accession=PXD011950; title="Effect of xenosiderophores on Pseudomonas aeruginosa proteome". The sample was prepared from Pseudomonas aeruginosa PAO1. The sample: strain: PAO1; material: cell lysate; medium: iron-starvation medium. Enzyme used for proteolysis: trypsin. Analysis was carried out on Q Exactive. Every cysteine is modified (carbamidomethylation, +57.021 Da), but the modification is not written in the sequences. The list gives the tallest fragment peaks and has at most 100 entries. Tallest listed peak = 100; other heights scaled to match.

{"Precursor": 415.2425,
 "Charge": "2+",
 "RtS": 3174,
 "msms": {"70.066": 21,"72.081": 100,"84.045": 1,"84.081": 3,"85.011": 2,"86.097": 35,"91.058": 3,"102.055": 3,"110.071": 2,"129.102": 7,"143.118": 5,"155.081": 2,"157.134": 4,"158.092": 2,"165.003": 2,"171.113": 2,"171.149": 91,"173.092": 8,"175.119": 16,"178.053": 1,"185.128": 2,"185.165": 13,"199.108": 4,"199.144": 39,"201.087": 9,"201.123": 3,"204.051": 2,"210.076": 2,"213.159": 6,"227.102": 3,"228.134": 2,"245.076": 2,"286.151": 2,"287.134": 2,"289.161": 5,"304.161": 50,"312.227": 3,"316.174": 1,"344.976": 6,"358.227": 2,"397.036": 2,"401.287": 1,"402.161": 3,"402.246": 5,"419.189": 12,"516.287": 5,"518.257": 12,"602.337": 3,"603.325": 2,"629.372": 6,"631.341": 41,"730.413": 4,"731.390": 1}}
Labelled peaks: y1+ +R at 175.12 | y2+ +E at 304.16 | y3+ +D at 419.19 | y4+ +V at 518.26 | y5+ +L at 631.34 | y5++ at 316.17 | y6+ +V at 730.41 | b2+ +VV at 199.14 | b3+ +L at 312.23 | y1-NH3+ at 158.09 | y2-H2O+ at 286.15 | y2-NH3+ at 287.13 | y3-NH3+ at 402.16 | a2+ at 171.15 | internal VL-CO at 185.17 | internal VL at 213.16 | internal DE at 245.08 | V immonium at 72.08 | E-H2O immonium at 84.05 | L/I immonium at 86.10 | E immonium at 102.06
Candidate: VVLVDER
Chance of being right: 0.99
Mods: none; Formula: C36H64N10O12; Theoretical neutral mass: 828.4705 Da; Error: -0.1 ppm; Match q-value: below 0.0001; Protein's organism: Pseudomonas aeruginosa; Residues the ladder does not order: none